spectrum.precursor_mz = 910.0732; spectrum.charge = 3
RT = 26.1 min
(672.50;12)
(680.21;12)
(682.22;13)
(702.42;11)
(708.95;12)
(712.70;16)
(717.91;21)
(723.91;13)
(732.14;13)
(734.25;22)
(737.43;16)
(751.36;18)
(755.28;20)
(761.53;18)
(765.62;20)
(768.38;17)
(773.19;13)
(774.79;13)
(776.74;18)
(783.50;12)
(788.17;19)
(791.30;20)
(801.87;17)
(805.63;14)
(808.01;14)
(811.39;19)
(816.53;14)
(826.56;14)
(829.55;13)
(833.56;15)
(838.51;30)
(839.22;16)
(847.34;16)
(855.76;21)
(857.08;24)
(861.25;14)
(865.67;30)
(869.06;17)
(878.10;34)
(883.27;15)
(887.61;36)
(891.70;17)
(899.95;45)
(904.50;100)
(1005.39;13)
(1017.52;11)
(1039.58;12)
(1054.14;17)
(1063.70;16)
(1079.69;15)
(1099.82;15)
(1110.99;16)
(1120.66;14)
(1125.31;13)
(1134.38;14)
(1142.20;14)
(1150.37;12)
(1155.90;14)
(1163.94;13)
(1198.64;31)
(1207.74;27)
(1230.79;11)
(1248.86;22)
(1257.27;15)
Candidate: SQVSSNC[Carbamidomethyl]STTGSSSSRGSTGSRGHGSGR (prob. 0.90)
Molecular formula: C100H170N42O46S; Theoretical neutral mass: 2727.1975 Da; Precursor mass error: +0.1 ppm; Bonds covered: 6 of 27; Protein's organism: Pogona vitticeps; Precursor neutral mass: 2727.198 Da; Stretches of unproven order: S1-Q2, C7-T10, G11-R28
Fragment annotation: 839.22 (y(18)²⁺), 904.50 (parent-H2O³⁺), 1063.70 (y(22)²⁺), 1120.66 (y(23)²⁺), 1163.94 (y(24)²⁺), 1198.64 (y(25)-H2O²⁺), 1207.74 (y(25)²⁺), 1257.27 (y(26)²⁺)

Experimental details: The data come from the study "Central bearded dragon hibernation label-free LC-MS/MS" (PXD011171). organism=Pogona vitticeps. The peptides result from digestion with trypsin. Acquired on Orbitrap Fusion Lumos. Fragment masses are of low resolution, good to about 0.5 m/z.